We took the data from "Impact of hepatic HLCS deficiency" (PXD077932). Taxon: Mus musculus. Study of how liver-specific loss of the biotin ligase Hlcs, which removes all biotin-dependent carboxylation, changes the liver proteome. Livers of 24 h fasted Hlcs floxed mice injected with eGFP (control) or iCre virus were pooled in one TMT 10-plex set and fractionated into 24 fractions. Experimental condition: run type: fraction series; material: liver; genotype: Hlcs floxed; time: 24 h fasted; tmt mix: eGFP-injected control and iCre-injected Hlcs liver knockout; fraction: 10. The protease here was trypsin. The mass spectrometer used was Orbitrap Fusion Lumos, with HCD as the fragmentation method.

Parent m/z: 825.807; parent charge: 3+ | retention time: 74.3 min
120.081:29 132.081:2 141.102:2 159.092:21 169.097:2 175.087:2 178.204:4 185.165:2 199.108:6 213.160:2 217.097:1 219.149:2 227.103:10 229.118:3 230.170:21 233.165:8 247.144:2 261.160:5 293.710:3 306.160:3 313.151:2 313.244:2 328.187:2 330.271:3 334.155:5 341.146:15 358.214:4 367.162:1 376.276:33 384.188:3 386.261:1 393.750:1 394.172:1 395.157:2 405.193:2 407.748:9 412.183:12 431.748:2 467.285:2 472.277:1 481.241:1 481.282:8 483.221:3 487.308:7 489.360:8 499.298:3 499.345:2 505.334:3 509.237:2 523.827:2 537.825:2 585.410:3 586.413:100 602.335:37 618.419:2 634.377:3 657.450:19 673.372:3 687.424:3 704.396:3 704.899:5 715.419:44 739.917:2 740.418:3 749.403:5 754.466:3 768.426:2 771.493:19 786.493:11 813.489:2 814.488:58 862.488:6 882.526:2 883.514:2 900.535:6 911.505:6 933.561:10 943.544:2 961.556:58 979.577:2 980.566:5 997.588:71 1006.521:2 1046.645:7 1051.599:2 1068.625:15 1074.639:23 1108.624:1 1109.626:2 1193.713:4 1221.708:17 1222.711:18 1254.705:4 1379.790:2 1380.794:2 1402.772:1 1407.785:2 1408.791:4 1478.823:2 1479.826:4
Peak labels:
m/z 376.276: y_1 +K[TMT6plex]
m/z 489.360: y_2 +L
m/z 586.413: y_3 +P
m/z 293.710: y_3++
m/z 657.450: y_4 +A
m/z 771.493: y_5 +N
m/z 900.535: y_6 +E
m/z 997.588: y_7 +P
m/z 499.298: y_7++
m/z 1068.625: y_8 +A
m/z 1254.705: y_9 +W
m/z 487.308: b_2 +K[TMT6plex]E
m/z 602.335: b_3 +D
m/z 715.419: b_4 +L
m/z 358.214: b_4++
m/z 814.488: b_5 +V
m/z 407.748: b_5++
m/z 961.556: b_6 +F
m/z 481.282: b_6++
m/z 1074.639: b_7 +I
m/z 537.825: b_7++
m/z 1221.708: b_8 +F
m/z 1407.785: b_9 +W
m/z 704.396: b_9++
m/z 1478.823: b_10 +A
m/z 739.917: b_10++
m/z 754.466: y_5-NH3
m/z 882.526: y_6-H2O
m/z 883.514: y_6-NH3
m/z 979.577: y_7-H2O
m/z 980.566: y_7-NH3
m/z 1051.599: y_8-NH3
m/z 943.544: b_6-H2O
m/z 472.277: b_6-H2O++
m/z 330.271: a_1
m/z 687.424: a_4
m/z 786.493: a_5
m/z 933.561: a_6
m/z 1046.645: a_7
m/z 1193.713: a_8
m/z 1379.790: a_9
m/z 141.102: int(AP-CO)
m/z 169.097: int(AP)
m/z 185.165: int(LV-CO)
m/z 199.108: int(PE-CO)
m/z 213.160: int(LV)
m/z 219.149: int(VF-CO)
m/z 227.103: int(PE)
m/z 229.118: int(DL)
m/z 233.165: int(FI-CO)
m/z 247.144: int(VF)
m/z 261.160: int(FI)
m/z 306.160: int(FW-CO)
m/z 328.187: int(DLV)
m/z 334.155: int(FW)
m/z 341.146: int(PEN)
m/z 405.193: int(FWA)
m/z 412.183: int(APEN)
m/z 509.237: int(PENAP)
m/z 120.081: F immonium
m/z 159.092: W immonium
m/z 230.170: cleaved tag
m/z 740.418: b_10++ M+1
m/z 1222.711: b_8 M+1
m/z 1380.794: a_9 M+1
m/z 1479.826: b_10 M+1
First choice: K[TMT6plex]EDLVFIFWAPENAPLK[TMT6plex]
Chance of being right: 0.99
Organism: Mus musculus
Observed mass: 2474.399 Da
Order not shown by the fragments: K1-E2